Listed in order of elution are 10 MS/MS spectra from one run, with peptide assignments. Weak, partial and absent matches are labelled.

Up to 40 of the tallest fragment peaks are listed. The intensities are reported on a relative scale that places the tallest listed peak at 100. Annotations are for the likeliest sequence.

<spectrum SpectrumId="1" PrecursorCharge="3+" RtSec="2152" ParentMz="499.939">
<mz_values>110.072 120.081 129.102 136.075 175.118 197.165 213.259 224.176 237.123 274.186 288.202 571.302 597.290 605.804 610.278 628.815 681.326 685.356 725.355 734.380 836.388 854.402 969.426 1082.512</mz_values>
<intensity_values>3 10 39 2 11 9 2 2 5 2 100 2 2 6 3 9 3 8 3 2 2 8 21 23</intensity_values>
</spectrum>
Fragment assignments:
175.118  y1+
288.202  y2+
571.302  y10++
628.815  y11++
685.356  y12++
605.804  b11++
224.176  b2-H2O+
597.290  b6-NH3+
ID: KLDEAGVRPEDIR (0.90)
Elemental formula: C63H108N20O22
Bonds covered: 5 of 12
Stretches of unproven order: E4-D11

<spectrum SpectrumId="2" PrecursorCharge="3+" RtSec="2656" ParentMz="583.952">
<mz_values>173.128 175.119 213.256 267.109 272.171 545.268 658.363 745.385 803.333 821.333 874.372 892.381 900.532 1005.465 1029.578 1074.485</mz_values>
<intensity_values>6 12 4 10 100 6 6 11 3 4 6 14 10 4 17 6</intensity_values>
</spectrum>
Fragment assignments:
175.119  y1+
272.171  y2+
545.268  y5+
745.385  y7+
892.381  b9+
1005.465  b10+
803.333  b8-H2O+
874.372  b9-H2O+
1074.485  b11-H2O+
ID: SYHGSTSTAISLTGDPR (0.90)
Elemental formula: C73H116N22O28
Bonds covered: 5 of 16
Stretches of unproven order: S1-A9, S11-L12, T13-D15

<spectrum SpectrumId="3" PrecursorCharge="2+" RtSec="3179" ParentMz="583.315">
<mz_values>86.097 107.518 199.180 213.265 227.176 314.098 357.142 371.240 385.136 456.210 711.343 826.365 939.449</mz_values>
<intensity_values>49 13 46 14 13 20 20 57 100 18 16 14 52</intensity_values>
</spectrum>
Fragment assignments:
711.343  y7+
826.365  y8+
939.449  y9+
227.176  b2+
199.180  a2+
86.097  imm. L/I
ID: IIIDTYGGASR (0.90)
Elemental formula: C51H84N14O17
Bonds covered: 3 of 10
Stretches of unproven order: T5-R11

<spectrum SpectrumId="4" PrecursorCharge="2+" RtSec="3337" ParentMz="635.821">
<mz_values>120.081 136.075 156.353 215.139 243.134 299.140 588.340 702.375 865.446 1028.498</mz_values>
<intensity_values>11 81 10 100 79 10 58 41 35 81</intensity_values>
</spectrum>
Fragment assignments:
588.340  y6+
702.375  y7+
865.446  y8+
1028.498  y9+
243.134  b2+
215.139  a2+
136.075  imm. Y
ID: LEYYNPASSVK (0.90)
Elemental formula: C58H87N13O19
Bonds covered: 4 of 10
Stretches of unproven order: L1-E2, P6-K11

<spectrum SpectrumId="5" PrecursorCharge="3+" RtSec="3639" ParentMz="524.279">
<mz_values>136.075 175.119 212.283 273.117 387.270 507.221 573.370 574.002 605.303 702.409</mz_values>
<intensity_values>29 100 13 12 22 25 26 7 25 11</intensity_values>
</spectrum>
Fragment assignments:
175.119  y1+
387.270  y3+
573.370  y5+
702.409  y6+
605.303  b5+
136.075  imm. Y
ID: ERGYVYTESVVLR (0.90)
Elemental formula: C70H111N19O22
Bonds covered: 5 of 12
Stretches of unproven order: E1-V5, Y6-T7, S9-V10, V11-L12

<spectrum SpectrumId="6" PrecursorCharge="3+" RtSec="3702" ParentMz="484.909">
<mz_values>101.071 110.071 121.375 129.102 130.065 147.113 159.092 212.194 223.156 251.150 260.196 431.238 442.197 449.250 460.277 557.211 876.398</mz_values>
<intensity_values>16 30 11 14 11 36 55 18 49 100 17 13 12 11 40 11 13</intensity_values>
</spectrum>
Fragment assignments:
147.113  y1+
260.196  y2+
460.277  y4+
876.398  y7+
251.150  b2+
449.250  b4+
129.102  y1-H2O+
431.238  b4-H2O+
223.156  a2+
101.071  imm. Q
110.071  imm. H
159.092  imm. W
ID: HIPTQDDWAELK (0.99)
Elemental formula: C65H97N17O21
Bonds covered: 6 of 11
Stretches of unproven order: H1-I2, P3-T4, D6-W8, A9-E10

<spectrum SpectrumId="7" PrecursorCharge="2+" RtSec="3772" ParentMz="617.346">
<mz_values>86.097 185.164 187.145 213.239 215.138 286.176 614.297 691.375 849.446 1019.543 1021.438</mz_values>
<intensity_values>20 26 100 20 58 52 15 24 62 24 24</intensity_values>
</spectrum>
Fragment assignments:
691.375  y7+
849.446  y9+
1019.543  y11+
215.138  b2+
286.176  b3+
187.145  a2+
86.097  imm. L/I
ID: TLAVGTPASAFAK (0.90)
Elemental formula: C56H92N14O17
Bonds covered: 4 of 12
Stretches of unproven order: T1-L2, G5-T6, P7-K13

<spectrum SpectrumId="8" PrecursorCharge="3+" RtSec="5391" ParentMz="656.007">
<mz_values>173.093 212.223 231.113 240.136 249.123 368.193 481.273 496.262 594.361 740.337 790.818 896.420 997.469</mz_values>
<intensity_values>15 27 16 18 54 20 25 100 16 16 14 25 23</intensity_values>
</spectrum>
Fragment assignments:
496.262  y4+
740.337  y6+
896.420  y8+
997.469  y9+
249.123  a2+
240.136  internal PAA
368.193  internal PAAQ
481.273  internal PAAQI
594.361  internal PAAQIL
ID: EFPAAQILVTGVEDPHSR (0.60); alternatively something else (0.40)

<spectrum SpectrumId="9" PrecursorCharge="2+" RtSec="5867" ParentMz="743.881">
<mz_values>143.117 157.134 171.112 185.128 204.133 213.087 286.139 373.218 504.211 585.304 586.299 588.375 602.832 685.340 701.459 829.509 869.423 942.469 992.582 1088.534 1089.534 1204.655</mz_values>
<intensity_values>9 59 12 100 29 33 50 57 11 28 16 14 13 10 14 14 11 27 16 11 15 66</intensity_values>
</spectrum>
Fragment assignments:
373.218  y3+
585.304  y5+
1088.534  y9+
171.112  b2+
286.139  b3+
143.117  a2+
ID: LGDLFENLPDPTR (0.90)
Elemental formula: C66H103N17O22
Bonds covered: 5 of 12
Stretches of unproven order: L1-G2, F5-L8, P9-D10, P11-R13

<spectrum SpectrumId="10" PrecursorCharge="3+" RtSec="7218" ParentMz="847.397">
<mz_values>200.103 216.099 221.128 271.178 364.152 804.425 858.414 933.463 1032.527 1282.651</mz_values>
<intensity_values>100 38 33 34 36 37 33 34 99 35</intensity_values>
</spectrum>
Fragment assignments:
804.425  y8+
933.463  y9+
1032.527  y10+
1282.651  y12+
858.414  y16++
216.099  b2+
364.152  internal FTD
ID: NTFTDFVSC[+57.0215]GEHLVESGVTTPSR (0.90)
Elemental formula: C108H166N30O39S
Bonds covered: 6 of 22
Stretches of unproven order: N1-T2, F3-V7, S8-E11, H12-L13, S16-R23

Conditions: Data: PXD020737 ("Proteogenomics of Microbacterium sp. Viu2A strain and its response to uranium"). Sample source (organism): Microbacterium sp. Recorded for this sample: strain: Viu2A. Digested with trypsin. The instrument was Q Exactive HF.